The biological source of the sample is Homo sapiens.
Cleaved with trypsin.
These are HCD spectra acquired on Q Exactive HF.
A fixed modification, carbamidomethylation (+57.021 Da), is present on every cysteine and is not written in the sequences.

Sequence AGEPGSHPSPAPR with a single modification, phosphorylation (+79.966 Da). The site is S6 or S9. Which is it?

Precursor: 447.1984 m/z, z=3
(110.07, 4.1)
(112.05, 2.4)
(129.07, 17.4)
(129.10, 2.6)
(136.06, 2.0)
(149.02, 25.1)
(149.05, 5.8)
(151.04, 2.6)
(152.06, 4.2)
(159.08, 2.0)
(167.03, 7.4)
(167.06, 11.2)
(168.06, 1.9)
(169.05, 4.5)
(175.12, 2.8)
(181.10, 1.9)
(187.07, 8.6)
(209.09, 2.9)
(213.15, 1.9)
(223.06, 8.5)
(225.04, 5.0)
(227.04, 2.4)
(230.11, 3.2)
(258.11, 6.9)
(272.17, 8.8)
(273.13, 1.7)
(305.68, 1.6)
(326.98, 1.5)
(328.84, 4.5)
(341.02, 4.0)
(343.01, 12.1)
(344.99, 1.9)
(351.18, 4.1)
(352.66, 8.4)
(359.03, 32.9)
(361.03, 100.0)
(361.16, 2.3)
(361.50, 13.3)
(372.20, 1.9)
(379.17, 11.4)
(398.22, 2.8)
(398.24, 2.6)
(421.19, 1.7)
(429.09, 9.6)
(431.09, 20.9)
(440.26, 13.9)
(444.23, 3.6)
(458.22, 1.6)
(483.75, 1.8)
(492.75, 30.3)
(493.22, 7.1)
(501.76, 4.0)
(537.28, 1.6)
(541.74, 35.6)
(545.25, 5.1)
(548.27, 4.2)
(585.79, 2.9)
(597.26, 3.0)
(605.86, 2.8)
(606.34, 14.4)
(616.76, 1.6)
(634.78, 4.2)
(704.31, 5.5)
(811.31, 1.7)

The site is S9, that is, AGEPGSHPS(ph)PAPR. The ions y6++ at 352.66, y7++ at 421.19 and y6 at 704.31 fit S9 and not S6.

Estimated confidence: 99%
Annotated peaks:
mz,ion
175.12,y1
272.17,y2
440.26,y4
704.31,y6
352.66,y6++
421.19,y7++
493.22,y9++
541.74,y10++
361.50,y10+++
634.78,y12++
129.07,b2
258.11,b3
606.34,y6-H3PO4
372.20,y7-H3PO4++
444.23,y9-H3PO4++
492.75,y10-H3PO4++
597.26,y11-H2O++
585.79,y12-H3PO4++
230.11,a3
379.17,int. PGSH
110.07,imm(H)